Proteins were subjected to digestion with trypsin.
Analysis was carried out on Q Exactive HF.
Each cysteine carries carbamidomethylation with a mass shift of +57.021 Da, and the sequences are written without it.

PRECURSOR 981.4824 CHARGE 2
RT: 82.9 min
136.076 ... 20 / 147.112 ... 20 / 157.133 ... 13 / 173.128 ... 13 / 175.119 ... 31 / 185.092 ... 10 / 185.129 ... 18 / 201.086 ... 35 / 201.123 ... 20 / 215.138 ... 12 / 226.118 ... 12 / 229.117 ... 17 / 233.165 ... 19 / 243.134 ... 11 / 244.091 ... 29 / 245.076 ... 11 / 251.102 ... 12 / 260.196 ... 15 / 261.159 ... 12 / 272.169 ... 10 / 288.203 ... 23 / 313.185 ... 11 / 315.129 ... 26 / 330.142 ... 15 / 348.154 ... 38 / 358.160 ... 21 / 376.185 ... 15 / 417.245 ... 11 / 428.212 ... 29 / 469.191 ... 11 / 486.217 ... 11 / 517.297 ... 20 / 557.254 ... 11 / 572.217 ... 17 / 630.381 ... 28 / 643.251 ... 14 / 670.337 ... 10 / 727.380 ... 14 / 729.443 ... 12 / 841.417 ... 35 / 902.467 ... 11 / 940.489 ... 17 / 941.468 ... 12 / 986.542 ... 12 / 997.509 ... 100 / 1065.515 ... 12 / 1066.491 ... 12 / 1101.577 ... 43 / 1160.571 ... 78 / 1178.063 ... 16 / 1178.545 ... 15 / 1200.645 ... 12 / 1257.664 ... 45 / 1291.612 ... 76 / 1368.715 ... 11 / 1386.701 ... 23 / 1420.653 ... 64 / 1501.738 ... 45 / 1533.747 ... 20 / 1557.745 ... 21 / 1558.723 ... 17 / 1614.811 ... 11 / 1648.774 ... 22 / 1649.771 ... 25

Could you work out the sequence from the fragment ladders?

Precursor at m/z 981.4824 and 2+, hence neutral mass 1960.950 Da.

Reading the y ions from the C-terminus, with water plus a proton (19.018) as the start:
y1 147.112: +128.094 = K
y2 260.196: +113.084 = L/I
y4 517.297: +257.101 = a gap (could be A + W, or C(+57.02) + P, or E + Q, in either order)
y5 630.381: +113.084 = L/I
y6 729.443: +99.062 = V
y8 986.542: +257.099 = a gap (could be A + W, or C(+57.02) + P, or E + Q, in either order)
y9 1101.577: +115.035 = D
y10 1200.645: +99.068 = V
y11 1257.664: +57.019 = G
y12 1386.701: +129.037 = E
y13 1501.738: +115.037 = D
y14 1614.811: +113.073 = L/I
The gap from the last y ion to the whole peptide (MH+) is 347.15, which corresponds to residues left unassigned

b ions in order from the N-terminus, measured from a proton (1.007):
b2 201.086: +200.079 = a gap (could be A + E, in either order)
b3 348.154: +147.068 = F

The steps fix {200.079}FLDEGVD{257.099}VL{257.101}LK, where a mass stands for residues that they leave open. L = Leu or Ile.

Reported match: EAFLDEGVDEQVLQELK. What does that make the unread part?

200.079 Da is EA, whose residues add up to 200.080.
257.099 Da is EQ, whose residues add up to 257.101.
257.101 Da is QE, whose residues add up to 257.101.
Its calculated mass is 1960.963 Da, and the precursor gives 1960.950.

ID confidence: 0.90
Fragment annotation: 147.112 y1, 201.086 b2, 260.196 y2, 330.142 b3-H2O, 348.154 b3, 358.160 int(LDE), 376.185 int(FLD), 517.297 y4, 630.381 y5, 729.443 y6, 986.542 y8, 1101.577 y9, 1200.645 y10, 1257.664 y11, 1386.701 y12, 1501.738 y13, 1614.811 y14
Apparently also in the isolation window: IAQDLEMYGVNYFEIR (2+), giving 175.119 y1, 185.129 b2, 288.203 y2, 313.185 b3, 417.245 y3, 428.212 b4, 670.337 b6, 727.380 y5, 841.417 y6, 940.489 y7, 997.509 y8, 1160.571 y9, 1291.612 y10, 1420.653 y11